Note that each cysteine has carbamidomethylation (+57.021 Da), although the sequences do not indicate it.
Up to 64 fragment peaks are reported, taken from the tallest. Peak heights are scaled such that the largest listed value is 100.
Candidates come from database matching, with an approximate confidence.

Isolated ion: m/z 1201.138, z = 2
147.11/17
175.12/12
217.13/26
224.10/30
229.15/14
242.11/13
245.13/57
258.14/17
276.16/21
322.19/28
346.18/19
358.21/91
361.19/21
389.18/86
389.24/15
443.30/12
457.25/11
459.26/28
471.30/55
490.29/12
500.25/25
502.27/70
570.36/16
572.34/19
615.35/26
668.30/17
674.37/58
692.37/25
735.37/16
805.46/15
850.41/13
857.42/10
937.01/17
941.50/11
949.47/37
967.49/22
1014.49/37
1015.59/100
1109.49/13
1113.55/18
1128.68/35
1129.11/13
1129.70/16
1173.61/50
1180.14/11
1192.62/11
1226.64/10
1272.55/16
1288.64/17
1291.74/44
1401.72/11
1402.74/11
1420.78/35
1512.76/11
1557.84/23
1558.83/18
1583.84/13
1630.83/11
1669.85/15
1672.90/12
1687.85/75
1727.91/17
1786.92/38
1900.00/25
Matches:
1) (carb)-TPFLLVGTQIDLRDDPSTIEK	0.99
Mods: carbamylation on the N-terminus
Chemical formula: C106H173N27O36
Intensity explained: 57%
Protein: Cell division control protein 42 homolog (CDC42, P60953)
Protein's organism: Homo sapiens
Annotated peaks: int PFL (358.21), b3 (389.18), y15 (1687.85), b4 (502.27), y6 (674.37), int PF (245.13), int PFLL (471.30), y10 (1173.61), y16 (1786.92), b2-H2O (224.10), int PF-CO (217.13), b5 (615.35), y17 (1900.00), int DLRD (500.25), a3 (361.19), y2 (276.16), y1 (147.11), y11 (1288.64), y2-H2O (258.14), b15 (1727.91), int PFLLV (570.36), y3 (389.24), y15-H2O (1669.85), y20++ (1129.11), b2 (242.11), y4 (490.29), y14 (1630.83), y12 (1401.72), y17-H2O++ (941.50), p-NH3++ (1192.62), y13-NH3 (1512.76)

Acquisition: Sample origin: Homo sapiens. Recorded for this sample: clinical group: histologically normal; time: adult; material: CD4+ T cells; extract: basic reversed-phase peptide fractionation; method: basic reversed-phase fractionation, LTQ Orbitrap Elite; fraction: 13. Protease used: trypsin. Fragmentation was done with HCD.